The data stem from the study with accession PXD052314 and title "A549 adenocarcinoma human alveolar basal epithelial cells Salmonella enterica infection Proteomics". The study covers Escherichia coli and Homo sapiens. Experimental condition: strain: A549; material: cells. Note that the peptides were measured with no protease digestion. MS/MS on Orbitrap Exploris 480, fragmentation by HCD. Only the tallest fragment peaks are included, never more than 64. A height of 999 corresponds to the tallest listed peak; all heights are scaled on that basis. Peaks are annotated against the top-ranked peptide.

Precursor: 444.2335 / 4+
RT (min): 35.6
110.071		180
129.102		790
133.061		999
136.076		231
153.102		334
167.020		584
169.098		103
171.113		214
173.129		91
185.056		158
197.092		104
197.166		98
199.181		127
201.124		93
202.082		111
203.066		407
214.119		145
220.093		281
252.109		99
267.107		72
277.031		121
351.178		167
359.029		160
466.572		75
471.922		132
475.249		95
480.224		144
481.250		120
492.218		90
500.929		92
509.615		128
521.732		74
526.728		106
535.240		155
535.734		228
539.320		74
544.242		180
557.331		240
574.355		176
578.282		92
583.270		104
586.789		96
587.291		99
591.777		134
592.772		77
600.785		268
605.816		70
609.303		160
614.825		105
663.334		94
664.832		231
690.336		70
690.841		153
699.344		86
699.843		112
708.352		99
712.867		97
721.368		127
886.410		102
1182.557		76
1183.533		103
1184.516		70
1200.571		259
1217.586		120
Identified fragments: 133.061 y1 +N, 220.093 y2 +S, 574.355 y5 +KII, 475.249 y12^3+, 214.119 b2 +VN, 351.178 b3 +H, 480.224 b4 +E, 886.410 b7 +KYD, 544.242 b9^2+ +NS, 1200.571 b10 +L, 600.785 b10^2+, 664.832 b11^2+ +K, 721.368 b12^2+ +I, 481.250 b12^3+, 202.082 y2-18, 203.066 y2-17, 557.331 y5-17, 197.092 b2-17, 492.218 b8-17^2+, 535.240 b9-18^2+, 535.734 b9-17^2+, 1182.557 b10-18, 1183.533 b10-17, 591.777 b10-18^2+, 712.867 b12-17^2+, 173.129 int SL-28, 201.124 int SL, 252.109 int NH, 267.107 int HE, 110.071 imm. H, 136.076 imm. Y
Sequences that fit:
  VNHEKYDNSLKIISN [high]
Mods: none | Chemical formula: C77H124N22O26 | Error: -0.5 ppm | Intensity explained: 54% | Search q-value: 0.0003 | Species: Homo sapiens